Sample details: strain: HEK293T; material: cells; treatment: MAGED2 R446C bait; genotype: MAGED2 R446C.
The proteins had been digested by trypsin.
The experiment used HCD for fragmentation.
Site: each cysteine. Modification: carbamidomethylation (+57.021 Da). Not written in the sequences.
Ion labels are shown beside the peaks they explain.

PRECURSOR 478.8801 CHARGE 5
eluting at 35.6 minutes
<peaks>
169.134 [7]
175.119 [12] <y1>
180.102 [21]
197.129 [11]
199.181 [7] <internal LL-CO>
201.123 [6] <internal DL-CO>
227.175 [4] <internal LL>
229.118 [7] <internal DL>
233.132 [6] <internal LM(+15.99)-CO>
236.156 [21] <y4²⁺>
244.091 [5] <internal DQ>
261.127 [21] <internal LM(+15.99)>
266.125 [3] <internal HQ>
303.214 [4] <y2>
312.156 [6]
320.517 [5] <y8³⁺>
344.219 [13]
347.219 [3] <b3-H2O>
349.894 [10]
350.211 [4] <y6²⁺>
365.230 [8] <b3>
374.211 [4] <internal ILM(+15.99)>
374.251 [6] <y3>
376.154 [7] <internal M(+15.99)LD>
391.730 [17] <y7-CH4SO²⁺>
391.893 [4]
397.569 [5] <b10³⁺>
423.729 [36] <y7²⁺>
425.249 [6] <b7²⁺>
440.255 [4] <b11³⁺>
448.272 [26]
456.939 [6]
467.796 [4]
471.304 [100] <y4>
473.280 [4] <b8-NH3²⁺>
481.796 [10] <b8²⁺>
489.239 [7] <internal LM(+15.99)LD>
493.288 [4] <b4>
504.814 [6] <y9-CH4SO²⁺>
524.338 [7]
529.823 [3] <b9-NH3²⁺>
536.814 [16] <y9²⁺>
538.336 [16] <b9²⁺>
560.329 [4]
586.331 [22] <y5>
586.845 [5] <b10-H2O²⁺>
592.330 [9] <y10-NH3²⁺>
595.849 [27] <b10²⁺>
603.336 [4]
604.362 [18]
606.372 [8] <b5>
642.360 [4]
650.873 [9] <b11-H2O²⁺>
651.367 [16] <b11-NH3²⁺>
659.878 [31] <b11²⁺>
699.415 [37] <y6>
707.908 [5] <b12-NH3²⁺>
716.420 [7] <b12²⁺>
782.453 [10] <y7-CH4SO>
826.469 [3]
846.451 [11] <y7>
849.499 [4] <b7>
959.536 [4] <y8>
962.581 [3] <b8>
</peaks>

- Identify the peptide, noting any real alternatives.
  {"KVHQLKDLLDQILM(+15.99)LDPAKR": "99%"}

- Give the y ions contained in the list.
  y1, y2, y3, y4, y5, y6, y7, y8 and y9.

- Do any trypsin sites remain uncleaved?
  3 in total, after K1, K6 and K19.

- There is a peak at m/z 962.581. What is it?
  m/z 962.581 is due to b8, that is, the first 8 residues (KVHQLKDL), charge 1+.

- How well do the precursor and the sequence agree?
  Using the theoretical m/z of 478.8776, one obtains an error of +5.3 ppm.